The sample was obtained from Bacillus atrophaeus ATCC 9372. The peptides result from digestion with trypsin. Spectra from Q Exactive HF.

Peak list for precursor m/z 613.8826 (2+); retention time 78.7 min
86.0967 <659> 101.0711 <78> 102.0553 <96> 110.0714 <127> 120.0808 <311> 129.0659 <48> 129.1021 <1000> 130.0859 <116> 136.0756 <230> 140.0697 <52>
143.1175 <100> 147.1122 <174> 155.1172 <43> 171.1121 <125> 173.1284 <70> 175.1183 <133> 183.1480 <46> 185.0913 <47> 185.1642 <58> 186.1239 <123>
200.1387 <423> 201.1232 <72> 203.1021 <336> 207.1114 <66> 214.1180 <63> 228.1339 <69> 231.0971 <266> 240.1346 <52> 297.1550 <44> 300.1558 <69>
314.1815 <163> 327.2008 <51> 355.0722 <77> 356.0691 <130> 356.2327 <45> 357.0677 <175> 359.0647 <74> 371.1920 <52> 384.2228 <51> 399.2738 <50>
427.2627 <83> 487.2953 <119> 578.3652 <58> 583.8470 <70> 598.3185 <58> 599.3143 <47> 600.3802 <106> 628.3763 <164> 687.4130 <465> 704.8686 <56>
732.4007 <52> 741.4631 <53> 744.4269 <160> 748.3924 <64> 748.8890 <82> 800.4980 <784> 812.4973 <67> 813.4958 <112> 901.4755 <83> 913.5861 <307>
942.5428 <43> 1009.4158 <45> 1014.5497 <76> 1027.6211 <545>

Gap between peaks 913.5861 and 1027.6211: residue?
A gap of 114.0350 fits asparagine (N), residue mass 114.0429.

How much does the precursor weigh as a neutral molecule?
The value is 1225.751 Da, the product of (m/z − 1.00728) and 2.

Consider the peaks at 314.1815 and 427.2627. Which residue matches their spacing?
A difference of 113.0812 is observed; it matches leucine or isoleucine (L/I), residue mass 113.0841.

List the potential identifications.
AKNILSLALQR
How sure: very high

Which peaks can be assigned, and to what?
* 86.0967 = immonium L/I
* 101.0711 = immonium Q
* 173.1284 = int. LS-CO
* 175.1183 = y1
* 200.1387 = b2
* 201.1232 = int. LS
* 228.1339 = int. NI
* 297.1550 = b3-NH3
* 314.1815 = b3
* 427.2627 = b4
* 487.2953 = y4
* 578.3652 = y10^2+
* 600.3802 = y5
* 687.4130 = y6
* 800.4980 = y7
* 913.5861 = y8
* 1027.6211 = y9

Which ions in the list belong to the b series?
b2, b3 and b4.

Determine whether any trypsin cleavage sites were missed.
1, located after K2.